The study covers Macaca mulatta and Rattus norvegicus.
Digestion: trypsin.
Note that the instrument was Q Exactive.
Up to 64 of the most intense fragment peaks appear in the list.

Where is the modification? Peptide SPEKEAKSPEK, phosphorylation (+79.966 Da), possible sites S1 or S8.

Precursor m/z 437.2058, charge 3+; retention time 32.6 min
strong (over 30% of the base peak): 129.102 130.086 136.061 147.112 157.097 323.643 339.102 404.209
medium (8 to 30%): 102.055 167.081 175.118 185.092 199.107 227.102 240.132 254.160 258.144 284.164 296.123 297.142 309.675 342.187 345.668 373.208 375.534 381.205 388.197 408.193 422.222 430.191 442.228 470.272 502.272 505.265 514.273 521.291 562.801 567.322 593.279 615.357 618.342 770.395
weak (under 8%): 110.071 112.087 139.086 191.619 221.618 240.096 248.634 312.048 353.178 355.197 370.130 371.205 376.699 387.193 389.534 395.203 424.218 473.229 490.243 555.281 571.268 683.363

Placement on S8 fits b2 at 185.092 and b5 at 571.268; placement on S1 does not. Modification site S8, peptide SPEKEAKS(+79.97)PEK.

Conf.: strong
What each peak is: 102.06 = imm(E), 129.10 = y1-H2O, 130.09 = y1-NH3, 147.11 = y1, 157.10 = a2, 167.08 = b2-H2O, 185.09 = b2, 221.62 = b4²⁺, 258.14 = y2-H2O, 296.12 = b3-H2O, 355.20 = y3-H2O, 373.21 = y3, 376.70 = b7-H2O²⁺, 408.19 = y10³⁺, 424.22 = b4-H2O, 442.23 = b4, 514.27 = y9-H3PO4²⁺, 562.80 = y10-H3PO4²⁺, 571.27 = b5, 770.40 = b7